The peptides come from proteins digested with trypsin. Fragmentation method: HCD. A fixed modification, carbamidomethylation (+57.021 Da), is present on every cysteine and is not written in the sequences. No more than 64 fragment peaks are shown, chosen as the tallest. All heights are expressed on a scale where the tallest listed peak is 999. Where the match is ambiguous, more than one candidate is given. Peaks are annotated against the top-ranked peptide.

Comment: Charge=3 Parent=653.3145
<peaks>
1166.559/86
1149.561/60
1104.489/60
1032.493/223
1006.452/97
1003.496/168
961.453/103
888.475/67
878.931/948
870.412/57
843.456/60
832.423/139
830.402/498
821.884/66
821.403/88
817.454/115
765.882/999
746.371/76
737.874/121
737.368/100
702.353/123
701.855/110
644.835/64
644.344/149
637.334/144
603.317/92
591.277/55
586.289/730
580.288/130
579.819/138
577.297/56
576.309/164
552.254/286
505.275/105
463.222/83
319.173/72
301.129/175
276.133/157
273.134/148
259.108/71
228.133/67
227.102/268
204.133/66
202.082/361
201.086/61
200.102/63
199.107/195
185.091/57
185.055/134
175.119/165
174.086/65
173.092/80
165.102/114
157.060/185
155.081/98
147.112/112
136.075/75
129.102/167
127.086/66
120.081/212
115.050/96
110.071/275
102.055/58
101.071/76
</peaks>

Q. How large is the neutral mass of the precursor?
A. Computed: 1956.922 Da. Method: (m/z − 1.00728) × 3.

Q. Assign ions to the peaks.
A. Q immonium 101.071; E immonium 102.055; AE-CO internal 173.092; a2 174.086; y1 175.119; b2-NH3 185.055; PE-CO internal 199.107; AQ internal 200.102; AE internal 201.086; b2 202.082; PE internal 227.102; AVG internal 228.133; y3 319.173; y5 505.275; y6 576.309; y12 2+ 579.819; y18 3+ 586.289; y13 2+ 637.334; y14 2+ 701.855; y14 2+ isotope 702.353; y15 2+ 737.368; y15 2+ isotope 737.874; y16 2+ 765.882; y17-H2O 2+ 821.403; y17-NH3 2+ 821.884; y17 2+ 830.402; y9 832.423; y18-NH3 2+ 870.412; y18 2+ 878.931

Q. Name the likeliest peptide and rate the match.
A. {"SNPEGAEDRAVGAQASVGSR": "99%"}
Likely interfering peptide: FQASQGENLEGK/2 at m/z 654.31, with y1 147.112; y2 204.133; b2 276.133; y7 746.371; y9 961.453; y10 1032.493; b10 1104.489